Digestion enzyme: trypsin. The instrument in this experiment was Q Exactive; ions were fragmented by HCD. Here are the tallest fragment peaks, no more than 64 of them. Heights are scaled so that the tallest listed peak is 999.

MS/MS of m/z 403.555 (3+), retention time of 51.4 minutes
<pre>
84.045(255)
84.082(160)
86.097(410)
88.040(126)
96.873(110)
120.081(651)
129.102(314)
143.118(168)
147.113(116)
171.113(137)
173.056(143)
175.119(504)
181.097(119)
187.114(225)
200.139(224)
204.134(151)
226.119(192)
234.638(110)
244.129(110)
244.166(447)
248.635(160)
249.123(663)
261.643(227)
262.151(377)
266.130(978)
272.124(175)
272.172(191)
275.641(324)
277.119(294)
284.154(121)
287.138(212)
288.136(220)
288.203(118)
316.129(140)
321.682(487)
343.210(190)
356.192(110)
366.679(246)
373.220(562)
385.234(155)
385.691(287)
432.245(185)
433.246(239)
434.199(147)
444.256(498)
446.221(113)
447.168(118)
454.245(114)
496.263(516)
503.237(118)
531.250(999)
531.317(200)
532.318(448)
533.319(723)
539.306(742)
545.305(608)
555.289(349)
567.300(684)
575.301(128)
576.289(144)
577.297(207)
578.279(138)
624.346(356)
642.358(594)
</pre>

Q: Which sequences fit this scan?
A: GGRPQAPTAPTR
Confidence in the match: 0.99
Not ruled out: -

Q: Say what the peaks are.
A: Q-NH3 immonium = 84.045 | y1 = 175.119 | y3 2+ = 187.114 | b5 2+ = 248.635 | b6-NH3 2+ = 275.641 | b6 2+ = 284.154 | y6 2+ = 321.682 | y3-NH3 = 356.192 | y3 = 373.220 | y4 = 444.256 | b5 = 496.263 | a6 = 539.306 | y5 = 545.305 | b6 = 567.300 | y6-H2O = 624.346 | y6 = 642.358